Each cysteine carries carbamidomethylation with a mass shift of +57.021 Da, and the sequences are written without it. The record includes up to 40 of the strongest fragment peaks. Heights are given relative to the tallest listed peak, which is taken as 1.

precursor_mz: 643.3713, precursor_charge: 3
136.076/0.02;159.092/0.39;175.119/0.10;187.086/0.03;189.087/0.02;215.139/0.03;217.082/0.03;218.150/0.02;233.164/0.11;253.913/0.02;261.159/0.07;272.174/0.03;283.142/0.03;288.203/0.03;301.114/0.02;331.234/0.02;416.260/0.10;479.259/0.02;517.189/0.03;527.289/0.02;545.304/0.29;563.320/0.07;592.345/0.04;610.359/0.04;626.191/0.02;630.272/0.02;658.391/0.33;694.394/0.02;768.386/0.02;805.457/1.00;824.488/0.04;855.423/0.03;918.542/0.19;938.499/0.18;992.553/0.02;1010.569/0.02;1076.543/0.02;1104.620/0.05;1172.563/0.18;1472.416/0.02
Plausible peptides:
- LGPQTILTWIFLEQLR 0.99
Elemental formula: C92H146N22O23 | Mass error: -0.5 ppm | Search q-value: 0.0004 | Species: Nematostella vectensis | Stretches of unproven order: L1-I6, L7-T8
Fragment matches: 805.46 (y_6), 159.09 (imm W), 658.39 (y_5), 545.30 (y_4), 918.54 (y_7), 233.16 (int. IF-CO), 416.26 (y_3), 175.12 (y_1), 261.16 (int. IF), 1104.62 (y_8), 824.49 (b_8), 592.35 (b_6-H2O), 610.36 (b_6), 215.14 (int. TI), 288.20 (y_2), 283.14 (int. GPQ), 479.26 (b_5-H2O), 1010.57 (b_9), 527.29 (y_4-H2O), 992.55 (b_9-H2O)

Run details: Organism: Nematostella vectensis. The peptides come from proteins digested with trypsin. The spectra were recorded on Q Exactive. These are deconvoluted peaks, so an ion of higher charge, the precursor included, can appear at its 1+ m/z.